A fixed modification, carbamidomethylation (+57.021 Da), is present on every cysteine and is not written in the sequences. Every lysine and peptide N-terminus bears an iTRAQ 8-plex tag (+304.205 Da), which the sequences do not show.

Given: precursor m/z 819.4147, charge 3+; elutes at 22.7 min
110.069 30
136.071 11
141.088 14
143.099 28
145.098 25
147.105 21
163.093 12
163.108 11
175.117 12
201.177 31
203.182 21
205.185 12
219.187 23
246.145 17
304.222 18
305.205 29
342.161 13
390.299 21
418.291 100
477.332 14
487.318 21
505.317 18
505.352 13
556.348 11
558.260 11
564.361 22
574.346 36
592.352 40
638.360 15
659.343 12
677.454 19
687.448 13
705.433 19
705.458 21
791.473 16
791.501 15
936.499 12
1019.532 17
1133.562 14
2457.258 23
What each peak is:
y1 +R	175.117
y9	1019.532
y10 +N	1133.562
b6	936.499
y5-NH3	558.260
imm H	110.069
Likeliest peptide: FVSPNSHHLNPFLSPDSTR
Match confidence: 0.60
Measured neutral mass: 2455.222 Da

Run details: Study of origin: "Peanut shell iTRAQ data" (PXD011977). Organism(s): Arachis hypogaea. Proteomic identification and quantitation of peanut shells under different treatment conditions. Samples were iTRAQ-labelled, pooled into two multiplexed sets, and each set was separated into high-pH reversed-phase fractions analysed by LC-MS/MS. Sample details: run type: fraction series; material: shell; extract: high-pH reversed-phase peptide fraction; itraq channels: mixed treatment conditions. Proteins were subjected to digestion with trypsin. Instrument of acquisition: TripleTOF 5600.